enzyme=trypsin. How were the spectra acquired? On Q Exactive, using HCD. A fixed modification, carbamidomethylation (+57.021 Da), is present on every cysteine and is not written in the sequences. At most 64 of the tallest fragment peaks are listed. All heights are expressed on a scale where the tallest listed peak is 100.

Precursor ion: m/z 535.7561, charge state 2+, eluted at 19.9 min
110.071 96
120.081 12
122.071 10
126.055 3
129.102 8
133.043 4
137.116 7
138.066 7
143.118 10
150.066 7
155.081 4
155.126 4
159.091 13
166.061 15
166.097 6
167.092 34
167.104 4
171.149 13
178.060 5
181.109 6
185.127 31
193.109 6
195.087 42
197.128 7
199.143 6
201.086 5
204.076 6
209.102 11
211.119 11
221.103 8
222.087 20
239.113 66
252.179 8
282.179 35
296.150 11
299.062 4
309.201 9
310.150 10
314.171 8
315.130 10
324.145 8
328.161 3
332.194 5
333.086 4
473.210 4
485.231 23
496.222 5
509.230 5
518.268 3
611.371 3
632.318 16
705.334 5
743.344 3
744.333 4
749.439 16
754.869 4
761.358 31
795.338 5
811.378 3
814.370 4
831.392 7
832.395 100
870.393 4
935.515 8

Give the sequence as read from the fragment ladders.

Converting the precursor at m/z 535.7561 (2+) to neutral mass gives 1069.498 Da.

Starting from water plus a proton (19.018), the y series reads from the C-terminus:
y1 185.127: +166.109 = R(+10.01)
y2 332.194: +147.067 = F
y3 518.268: +186.074 = W
y4 632.318: +114.050 = N
y5 761.358: +129.040 = E
y6 832.395: +71.037 = A
Remainder from the last y ion to MH+: 238.11 = a gap that could be H + T

b series, read from the N-terminus, starting from a proton (1.007):
b2 239.113: +238.106 = a gap that could be H + T
b3 310.150: +71.037 = A

So far the sequence reads (238.106 Da)AENWFR(+10.01), with masses in place of the unread parts.

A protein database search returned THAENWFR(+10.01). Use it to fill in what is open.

TH weighs 238.107, for the gap of 238.106.
Calculated mass 1069.497 Da; observed 1069.498 Da.

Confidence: 99%
Explained peaks: 110.071 [imm. H], 120.081 [imm. F], 159.091 [imm. W], 181.109 [internal-HA-CO], 185.127 [y1], 201.086 [internal-AE], 209.102 [internal-HA], 211.119 [a2], 221.103 [b2-H2O], 239.113 [b2], 310.150 [b3], 315.130 [internal-AEN], 332.194 [y2], 485.231 [y7^2], 518.268 [y3], 632.318 [y4], 743.344 [y5-H2O], 744.333 [y5-NH3], 761.358 [y5], 832.395 [y6]